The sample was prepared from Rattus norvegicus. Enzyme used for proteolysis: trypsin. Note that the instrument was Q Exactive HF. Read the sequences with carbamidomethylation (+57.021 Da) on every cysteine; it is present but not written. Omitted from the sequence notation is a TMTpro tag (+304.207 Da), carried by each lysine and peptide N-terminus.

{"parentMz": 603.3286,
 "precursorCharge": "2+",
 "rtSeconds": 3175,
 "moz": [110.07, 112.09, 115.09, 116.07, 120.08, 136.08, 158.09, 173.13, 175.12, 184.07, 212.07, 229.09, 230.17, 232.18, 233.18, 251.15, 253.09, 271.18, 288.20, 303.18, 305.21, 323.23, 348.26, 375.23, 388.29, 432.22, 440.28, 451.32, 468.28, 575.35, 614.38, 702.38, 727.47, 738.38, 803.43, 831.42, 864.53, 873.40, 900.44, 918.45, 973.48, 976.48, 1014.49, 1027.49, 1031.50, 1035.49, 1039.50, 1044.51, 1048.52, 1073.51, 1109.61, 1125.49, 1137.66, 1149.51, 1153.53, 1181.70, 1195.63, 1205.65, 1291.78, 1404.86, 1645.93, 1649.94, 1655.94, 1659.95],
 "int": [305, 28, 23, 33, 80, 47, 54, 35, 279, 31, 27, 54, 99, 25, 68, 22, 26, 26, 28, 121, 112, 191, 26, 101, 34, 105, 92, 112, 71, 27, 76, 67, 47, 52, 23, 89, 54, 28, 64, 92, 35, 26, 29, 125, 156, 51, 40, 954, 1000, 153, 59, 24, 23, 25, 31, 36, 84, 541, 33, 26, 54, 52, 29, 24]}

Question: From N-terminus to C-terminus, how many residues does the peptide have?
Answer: Residue count: 7.

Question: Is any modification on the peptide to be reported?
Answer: Modifications to report: none.

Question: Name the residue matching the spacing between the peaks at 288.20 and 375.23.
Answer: That is a gap of 87.03, so it matches serine (S) (residue mass 87.03).

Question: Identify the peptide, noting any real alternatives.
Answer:
* YSFESIR: confident

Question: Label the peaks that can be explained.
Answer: 112.09 R-NH3 immonium, 120.08 F immonium, 136.08 Y immonium, 158.09 y1-NH3+, 175.12 y1+, 271.18 y2-NH3+, 288.20 y2+, 305.21 tag ion, 375.23 y3+, 440.28 a1+, 468.28 b1+, 702.38 b3+, 738.38 y6+, 803.43 a4+, 831.42 b4+, 900.44 b5-H2O+, 918.45 b5+, 1205.65 precursor+

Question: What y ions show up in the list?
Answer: y1, y2, y3 and y6.

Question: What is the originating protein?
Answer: Volume-regulated anion channel subunit LRRC8A (Lrrc8a, Q4V8I7), residues 351 to 357.